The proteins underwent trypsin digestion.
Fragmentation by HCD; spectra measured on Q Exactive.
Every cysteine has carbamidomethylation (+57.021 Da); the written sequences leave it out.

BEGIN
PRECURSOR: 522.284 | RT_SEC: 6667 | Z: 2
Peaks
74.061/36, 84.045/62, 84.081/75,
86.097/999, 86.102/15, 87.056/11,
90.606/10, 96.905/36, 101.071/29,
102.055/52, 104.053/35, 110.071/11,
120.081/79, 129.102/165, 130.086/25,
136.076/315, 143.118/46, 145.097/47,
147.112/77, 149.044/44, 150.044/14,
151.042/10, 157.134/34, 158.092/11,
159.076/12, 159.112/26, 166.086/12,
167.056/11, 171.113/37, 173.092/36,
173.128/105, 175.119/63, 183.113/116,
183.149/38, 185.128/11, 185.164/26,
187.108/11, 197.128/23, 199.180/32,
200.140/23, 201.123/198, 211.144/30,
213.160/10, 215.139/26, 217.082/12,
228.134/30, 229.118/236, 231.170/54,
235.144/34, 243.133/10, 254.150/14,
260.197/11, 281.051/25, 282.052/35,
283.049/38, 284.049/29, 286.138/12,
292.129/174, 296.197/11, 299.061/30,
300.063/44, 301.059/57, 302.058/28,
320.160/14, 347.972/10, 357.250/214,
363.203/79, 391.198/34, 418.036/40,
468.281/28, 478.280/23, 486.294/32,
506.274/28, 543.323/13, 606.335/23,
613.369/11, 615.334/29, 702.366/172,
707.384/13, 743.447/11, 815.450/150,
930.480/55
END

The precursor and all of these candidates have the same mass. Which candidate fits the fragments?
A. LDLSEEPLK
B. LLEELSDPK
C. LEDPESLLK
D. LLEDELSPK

A (LDLSEEPLK). Per candidate, the matched b and y ions number 9 for A, 2 for B, 4 for C and 2 for D.

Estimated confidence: 99%
Fragment annotation: 147.112 is y1, 260.197 is y2, 357.250 is y3, 486.294 is y4, 615.334 is y5, 702.366 is y6, 815.450 is y7, 930.480 is y8, 229.118 is b2, 129.102 is y1-H2O, 130.086 is y1-NH3, 468.281 is y4-H2O, 201.123 is a2, 183.149 is int. PL-CO, 211.144 is int. PL, 217.082 is int. SE, 84.045 is imm. E-H2O, 84.081 is imm. K-NH3, 86.097 is imm. L/I, 102.055 is imm. E